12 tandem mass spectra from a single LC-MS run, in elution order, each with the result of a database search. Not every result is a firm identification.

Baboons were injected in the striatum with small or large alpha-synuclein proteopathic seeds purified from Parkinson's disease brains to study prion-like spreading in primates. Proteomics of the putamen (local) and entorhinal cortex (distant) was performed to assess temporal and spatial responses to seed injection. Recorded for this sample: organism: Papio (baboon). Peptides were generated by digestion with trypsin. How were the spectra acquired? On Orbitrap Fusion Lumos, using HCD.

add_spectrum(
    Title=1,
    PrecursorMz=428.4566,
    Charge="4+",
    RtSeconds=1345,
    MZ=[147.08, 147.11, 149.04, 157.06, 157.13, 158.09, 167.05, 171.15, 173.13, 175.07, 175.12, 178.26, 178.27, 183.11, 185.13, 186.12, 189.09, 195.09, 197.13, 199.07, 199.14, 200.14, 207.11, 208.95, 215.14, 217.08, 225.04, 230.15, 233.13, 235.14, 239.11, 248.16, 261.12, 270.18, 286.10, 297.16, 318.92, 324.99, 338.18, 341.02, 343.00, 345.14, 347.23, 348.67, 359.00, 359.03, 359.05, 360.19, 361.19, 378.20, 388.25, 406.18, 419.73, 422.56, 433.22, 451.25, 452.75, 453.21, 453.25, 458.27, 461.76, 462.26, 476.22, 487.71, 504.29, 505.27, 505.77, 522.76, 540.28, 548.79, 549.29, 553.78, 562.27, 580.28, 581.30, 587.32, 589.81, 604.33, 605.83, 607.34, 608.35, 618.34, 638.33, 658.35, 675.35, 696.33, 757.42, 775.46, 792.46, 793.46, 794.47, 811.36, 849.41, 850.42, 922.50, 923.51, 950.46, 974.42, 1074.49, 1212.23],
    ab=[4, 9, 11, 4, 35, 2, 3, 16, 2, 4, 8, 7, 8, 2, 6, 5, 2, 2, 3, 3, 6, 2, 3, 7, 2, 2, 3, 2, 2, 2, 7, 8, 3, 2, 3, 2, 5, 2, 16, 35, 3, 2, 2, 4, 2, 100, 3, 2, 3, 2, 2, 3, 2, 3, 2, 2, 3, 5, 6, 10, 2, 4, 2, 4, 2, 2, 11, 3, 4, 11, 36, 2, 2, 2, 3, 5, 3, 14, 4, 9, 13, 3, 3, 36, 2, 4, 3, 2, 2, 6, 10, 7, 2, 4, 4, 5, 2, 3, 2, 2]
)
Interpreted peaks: y(1) +R (175.12) | y(2) +Y (338.18) | y(3) +D (453.21) | y(4) +K (581.30) | y(5) +D (696.33) | y(5)^2+ (348.67) | y(6) +D (811.36) | y(6)^2+ (406.18) | y(7) +Y (974.42) | y(7)^2+ (487.71) | b(2) +IT (215.14) | b(6) (638.33) | y(1)-NH3 (158.09) | b(2)-H2O (197.13) | b(7)-H2O^2+ (360.19)
Best candidate: ITHTGQVYDDKDYR
Match probability: 90%
Error: -2.1 ppm

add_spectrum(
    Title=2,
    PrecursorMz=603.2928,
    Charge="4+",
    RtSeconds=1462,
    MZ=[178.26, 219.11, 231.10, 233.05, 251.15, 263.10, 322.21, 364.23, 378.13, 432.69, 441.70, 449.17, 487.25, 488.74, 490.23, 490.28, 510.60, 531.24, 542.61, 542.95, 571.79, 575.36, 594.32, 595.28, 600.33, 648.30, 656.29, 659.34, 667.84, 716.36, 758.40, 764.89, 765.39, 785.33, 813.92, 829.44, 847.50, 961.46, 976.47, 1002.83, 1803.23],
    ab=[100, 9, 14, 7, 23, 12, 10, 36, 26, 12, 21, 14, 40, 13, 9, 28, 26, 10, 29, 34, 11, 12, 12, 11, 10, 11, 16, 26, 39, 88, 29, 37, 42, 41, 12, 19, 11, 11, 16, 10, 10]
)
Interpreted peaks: y(13)^2+ (667.84) | y(14)^2+ +P (716.36) | y(15)^2+ +P (764.89) | y(16)^3+ +P (542.61) | b(6) (656.29) | b(7) +E (785.33) | b(8)^2+ +P (441.70) | b(9)^2+ +P (490.23) | b(8)-H2O^2+ (432.69) | y(16)^3+ M+1 (542.95) | y(15)^2+ M+1 (765.39)
Best candidate: GPDKEEEPPPPASHGQGWRPGGK
Match probability: 60%
Alternative assignments: none of these (prob. 40%)

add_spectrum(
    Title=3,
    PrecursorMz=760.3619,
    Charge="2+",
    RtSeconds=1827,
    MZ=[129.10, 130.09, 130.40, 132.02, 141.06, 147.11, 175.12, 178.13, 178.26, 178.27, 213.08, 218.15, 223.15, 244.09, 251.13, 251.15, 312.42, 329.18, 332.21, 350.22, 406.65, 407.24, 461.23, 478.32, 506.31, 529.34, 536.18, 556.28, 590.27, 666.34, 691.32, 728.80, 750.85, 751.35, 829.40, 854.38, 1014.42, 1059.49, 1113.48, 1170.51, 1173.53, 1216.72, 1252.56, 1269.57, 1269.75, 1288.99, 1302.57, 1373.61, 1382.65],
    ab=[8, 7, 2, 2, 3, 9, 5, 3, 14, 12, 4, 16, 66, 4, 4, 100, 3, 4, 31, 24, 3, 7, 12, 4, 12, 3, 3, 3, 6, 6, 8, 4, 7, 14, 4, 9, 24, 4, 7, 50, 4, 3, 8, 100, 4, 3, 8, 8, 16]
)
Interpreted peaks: y(1) +K (147.11) | y(2) +A (218.15) | y(4) +NE (461.23) | y(5) +E (590.27) | y(6) +T (691.32) | y(7) +Y (854.38) | y(8) +C(cam) (1014.42) | y(9) +V (1113.48) | y(10) +G (1170.51) | y(11) +V (1269.57) | y(12) +L (1382.65) | b(2) +HL (251.15) | b(3) +V (350.22) | b(4) +G (407.24) | b(5) +V (506.31) | b(6) +C(cam) (666.34) | b(7) +Y (829.40) | b(9) +TE (1059.49) | b(10) +N (1173.53) | b(11) +E (1302.57) | b(12) +A (1373.61) | y(1)-H2O (129.10) | y(1)-NH3 (130.09) | y(3)-H2O (329.18) | y(11)-NH3 (1252.56) | b(3)-H2O (332.21) | a(2) (223.15) | a(5) (478.32) | precursor-H2O^2+ (751.35) | internal EN (244.09)
Best candidate: HLVGVC(cam)YTENEAK
Match probability: 99%
Error: -2.9 ppm

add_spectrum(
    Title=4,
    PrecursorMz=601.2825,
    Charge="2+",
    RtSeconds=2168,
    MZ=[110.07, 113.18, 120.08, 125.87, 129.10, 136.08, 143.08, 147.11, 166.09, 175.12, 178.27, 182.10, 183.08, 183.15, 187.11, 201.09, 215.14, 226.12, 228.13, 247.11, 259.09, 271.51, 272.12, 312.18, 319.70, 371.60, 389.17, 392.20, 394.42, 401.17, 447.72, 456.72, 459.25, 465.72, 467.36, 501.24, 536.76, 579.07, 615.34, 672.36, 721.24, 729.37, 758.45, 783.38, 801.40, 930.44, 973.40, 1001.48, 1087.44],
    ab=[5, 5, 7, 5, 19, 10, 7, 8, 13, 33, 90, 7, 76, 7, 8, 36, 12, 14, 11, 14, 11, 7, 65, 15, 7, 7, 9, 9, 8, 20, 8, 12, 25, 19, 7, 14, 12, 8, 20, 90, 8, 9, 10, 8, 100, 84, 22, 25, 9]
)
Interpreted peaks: y(1) +R (175.12) | y(2) +H (312.18) | y(3) +F (459.25) | y(5) +GV (615.34) | y(6) +G (672.36) | y(7) +E (801.40) | y(8) +E (930.44) | y(8)^2+ (465.72) | y(9) +A (1001.48) | y(9)^2+ (501.24) | y(10)^2+ +A (536.76) | b(2) +(ac)-SA (201.09) | b(3) +A (272.12) | b(4) +E (401.17) | y(7)-H2O (783.38) | y(7)-H2O^2+ (392.20) | y(8)-H2O^2+ (456.72) | b(2)-H2O (183.08) | internal AA (143.08) | internal EE (259.09) | imm. H (110.07) | imm. F (120.08)
Best candidate: (ac)-SAAEEGGVFHR
Match probability: 99%
Error: -1.6 ppm

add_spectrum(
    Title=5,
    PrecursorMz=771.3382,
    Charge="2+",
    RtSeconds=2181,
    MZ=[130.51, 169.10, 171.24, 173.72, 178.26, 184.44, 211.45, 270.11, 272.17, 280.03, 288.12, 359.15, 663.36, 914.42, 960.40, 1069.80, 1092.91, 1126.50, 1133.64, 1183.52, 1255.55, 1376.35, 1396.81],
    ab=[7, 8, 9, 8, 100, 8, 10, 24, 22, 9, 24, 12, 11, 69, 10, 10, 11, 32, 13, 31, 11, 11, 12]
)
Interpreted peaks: y(8) (914.42) | y(10) +PD (1126.50) | y(11) +G (1183.52) | b(3) +(ac)-SSA (288.12) | b(4) +A (359.15) | b(3)-H2O (270.11) | internal AP (169.10)
Best candidate: (ac)-SSAAGPDPSEAPEER
Match probability: 90%
Error: -1.5 ppm

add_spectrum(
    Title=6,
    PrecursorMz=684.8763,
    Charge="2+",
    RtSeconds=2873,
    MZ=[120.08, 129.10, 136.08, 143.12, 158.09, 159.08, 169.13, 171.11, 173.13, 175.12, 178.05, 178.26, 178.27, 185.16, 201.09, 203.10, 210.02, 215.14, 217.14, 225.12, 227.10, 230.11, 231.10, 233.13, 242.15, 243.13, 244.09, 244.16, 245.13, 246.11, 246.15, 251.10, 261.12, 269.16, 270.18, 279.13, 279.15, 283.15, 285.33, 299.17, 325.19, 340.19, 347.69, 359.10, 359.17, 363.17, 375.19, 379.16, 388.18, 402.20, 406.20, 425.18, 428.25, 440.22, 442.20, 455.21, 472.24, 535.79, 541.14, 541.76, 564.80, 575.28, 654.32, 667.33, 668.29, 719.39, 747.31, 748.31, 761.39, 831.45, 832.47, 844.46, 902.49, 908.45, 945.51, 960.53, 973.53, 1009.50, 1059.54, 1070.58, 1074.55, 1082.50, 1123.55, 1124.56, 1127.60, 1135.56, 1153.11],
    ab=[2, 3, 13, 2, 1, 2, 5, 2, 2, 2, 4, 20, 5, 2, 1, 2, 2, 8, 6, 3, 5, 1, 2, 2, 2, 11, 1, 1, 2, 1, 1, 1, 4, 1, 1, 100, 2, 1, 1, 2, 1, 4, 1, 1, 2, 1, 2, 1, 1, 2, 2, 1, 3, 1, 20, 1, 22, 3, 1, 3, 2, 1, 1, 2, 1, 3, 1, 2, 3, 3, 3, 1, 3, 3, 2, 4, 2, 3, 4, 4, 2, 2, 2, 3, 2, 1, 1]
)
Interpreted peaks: y(1) +R (175.12) | y(7) (831.45) | y(8) +A (902.49) | y(9) +A (973.53) | y(10) +P (1070.58) | y(10)^2+ (535.79) | y(11) +G (1127.60) | b(2) +AV (171.11) | b(3) +A (242.15) | b(4) +G (299.17) | y(1)-NH3 (158.09) | a(2) (143.12)
Best candidate: AVAGPAATDLEVVR
Match probability: 90%
Error: -2.1 ppm
Apparently also in the isolation window: IMNTFSVM(ox)PSPK [z=2] - y(2) (244.16) | b(2) (245.13) | b(3) (359.17) | y(4) (428.25) | y(5) (575.28) | y(7) (761.39) | y(8) (908.45) | y(9) (1009.50) | y(10) (1123.55)

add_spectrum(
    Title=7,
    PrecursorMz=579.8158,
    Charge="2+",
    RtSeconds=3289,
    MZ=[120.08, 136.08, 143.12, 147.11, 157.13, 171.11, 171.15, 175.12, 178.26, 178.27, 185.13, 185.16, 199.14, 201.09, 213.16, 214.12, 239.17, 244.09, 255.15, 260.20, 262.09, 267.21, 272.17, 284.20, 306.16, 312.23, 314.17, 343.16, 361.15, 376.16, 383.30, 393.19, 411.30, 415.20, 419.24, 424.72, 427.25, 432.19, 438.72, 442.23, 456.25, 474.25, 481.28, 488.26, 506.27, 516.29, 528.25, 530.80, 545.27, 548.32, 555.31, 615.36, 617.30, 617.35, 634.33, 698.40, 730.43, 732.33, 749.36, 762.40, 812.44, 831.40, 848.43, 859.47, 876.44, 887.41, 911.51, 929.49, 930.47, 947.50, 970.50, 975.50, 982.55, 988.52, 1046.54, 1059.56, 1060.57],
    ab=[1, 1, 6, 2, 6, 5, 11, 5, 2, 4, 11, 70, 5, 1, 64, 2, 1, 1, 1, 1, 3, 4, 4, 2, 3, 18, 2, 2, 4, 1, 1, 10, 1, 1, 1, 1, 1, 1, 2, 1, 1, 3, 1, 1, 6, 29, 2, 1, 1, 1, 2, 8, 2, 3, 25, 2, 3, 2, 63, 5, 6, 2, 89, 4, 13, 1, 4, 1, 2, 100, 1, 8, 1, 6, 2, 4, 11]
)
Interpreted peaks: y(1) +K (147.11) | y(2) +I (260.20) | y(5) +EDI (617.35) | y(6) +I (730.43) | y(7) +E (859.47) | y(8) +E (988.52) | y(9) +A (1059.56) | b(2) +VA (171.11) | y(8)-H2O (970.50) | a(2) (143.12)
Best candidate: VAEEIEDIIK
Match probability: 90%
Error: -0.8 ppm
Apparently also in the isolation window: VLVVDQLSMR [z=2] - y(1) (175.12) | b(2) (213.16) | y(2) (306.16) | b(3) (312.23) | y(3) (393.19) | b(4) (411.30) | y(4) (506.27) | y(5) (634.33) | y(6) (749.36) | y(7) (848.43) | y(8) (947.50) | y(9) (1060.57)

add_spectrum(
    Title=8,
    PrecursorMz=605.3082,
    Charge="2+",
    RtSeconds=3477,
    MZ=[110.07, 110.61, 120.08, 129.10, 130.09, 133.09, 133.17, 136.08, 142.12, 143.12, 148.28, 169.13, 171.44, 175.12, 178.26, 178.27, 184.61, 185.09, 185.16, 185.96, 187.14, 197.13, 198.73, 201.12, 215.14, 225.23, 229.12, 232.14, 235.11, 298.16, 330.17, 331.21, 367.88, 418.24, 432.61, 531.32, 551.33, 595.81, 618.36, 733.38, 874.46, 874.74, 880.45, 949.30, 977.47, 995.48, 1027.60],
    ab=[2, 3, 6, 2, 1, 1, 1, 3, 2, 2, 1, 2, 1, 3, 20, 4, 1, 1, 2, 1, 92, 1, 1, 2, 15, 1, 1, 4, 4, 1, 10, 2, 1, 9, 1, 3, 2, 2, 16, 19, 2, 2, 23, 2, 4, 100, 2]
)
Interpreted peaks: y(1) +R (175.12) | y(2) +G (232.14) | y(3) +V (331.21) | y(4) +S (418.24) | y(5) +L (531.32) | y(6) +S (618.36) | y(7) +D (733.38) | y(8) +F (880.45) | y(9) +D (995.48) | b(2) +TI (215.14) | b(3) +D (330.17) | y(9)-H2O (977.47) | b(2)-H2O (197.13) | a(2) (187.14) | internal SL (201.12) | internal ID (229.12) | imm. F (120.08)
Best candidate: TIDFDSLSVGR
Match probability: 99%
Error: -1.5 ppm

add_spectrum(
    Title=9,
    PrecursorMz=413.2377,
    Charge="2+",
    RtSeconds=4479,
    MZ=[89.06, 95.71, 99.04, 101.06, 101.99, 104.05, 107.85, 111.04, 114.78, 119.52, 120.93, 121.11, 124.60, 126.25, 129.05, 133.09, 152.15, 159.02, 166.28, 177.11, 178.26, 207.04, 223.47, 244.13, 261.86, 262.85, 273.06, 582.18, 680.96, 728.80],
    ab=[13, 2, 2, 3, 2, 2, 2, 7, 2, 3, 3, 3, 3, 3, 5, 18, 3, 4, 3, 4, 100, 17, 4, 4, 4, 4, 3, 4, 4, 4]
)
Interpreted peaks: b(3) +SGV (244.13)
Best candidate: SGVPRPGR
Match probability: 60%
Alternative assignments: none of these (prob. 40%)

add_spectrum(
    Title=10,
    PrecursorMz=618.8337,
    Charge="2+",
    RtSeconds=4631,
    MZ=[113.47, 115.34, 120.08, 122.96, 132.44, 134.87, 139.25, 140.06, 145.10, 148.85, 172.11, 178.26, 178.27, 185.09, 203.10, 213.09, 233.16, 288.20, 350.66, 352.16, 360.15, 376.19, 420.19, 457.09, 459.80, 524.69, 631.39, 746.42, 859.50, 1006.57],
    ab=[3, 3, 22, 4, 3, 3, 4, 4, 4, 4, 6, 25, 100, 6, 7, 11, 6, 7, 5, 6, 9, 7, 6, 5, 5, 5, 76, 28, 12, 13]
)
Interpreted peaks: y(2) +LR (288.20) | y(5) +PFV (631.39) | y(6) +D (746.42) | y(7) +L (859.50) | y(8) +F (1006.57) | b(2)-H2O (213.09) | b(3)-H2O (360.15) | a(2) (203.10) | internal FLD (376.19) | imm. F (120.08)
Best candidate: ETFLDPFVLR
Match probability: 99%
Error: -1.8 ppm

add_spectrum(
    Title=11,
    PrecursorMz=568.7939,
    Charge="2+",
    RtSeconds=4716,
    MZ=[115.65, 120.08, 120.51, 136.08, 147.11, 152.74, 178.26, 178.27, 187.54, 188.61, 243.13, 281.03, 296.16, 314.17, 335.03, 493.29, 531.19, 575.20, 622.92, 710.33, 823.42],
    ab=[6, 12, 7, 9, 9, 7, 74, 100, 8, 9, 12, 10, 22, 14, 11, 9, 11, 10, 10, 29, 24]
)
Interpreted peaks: y(1) +K (147.11) | y(7) (823.42) | b(2) +EI (243.13) | b(3) +A (314.17) | b(3)-H2O (296.16) | imm. F (120.08)
Best candidate: EIAVFEVDSK
Match probability: 90%
Error: -2.5 ppm

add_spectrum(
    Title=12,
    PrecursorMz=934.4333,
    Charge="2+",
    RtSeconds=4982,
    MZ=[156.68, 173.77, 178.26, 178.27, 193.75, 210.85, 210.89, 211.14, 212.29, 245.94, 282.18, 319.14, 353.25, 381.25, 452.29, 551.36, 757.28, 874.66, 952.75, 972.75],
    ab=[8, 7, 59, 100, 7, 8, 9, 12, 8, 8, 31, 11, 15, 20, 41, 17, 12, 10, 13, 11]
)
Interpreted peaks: y(2) +NW (319.14) | b(4) (381.25) | b(5) +A (452.29) | b(6) +V (551.36) | a(4) (353.25) | internal PLA (282.18)
Best candidate: AVPLAVPADDGWDNQNW
Match probability: 90%
Error: -0.9 ppm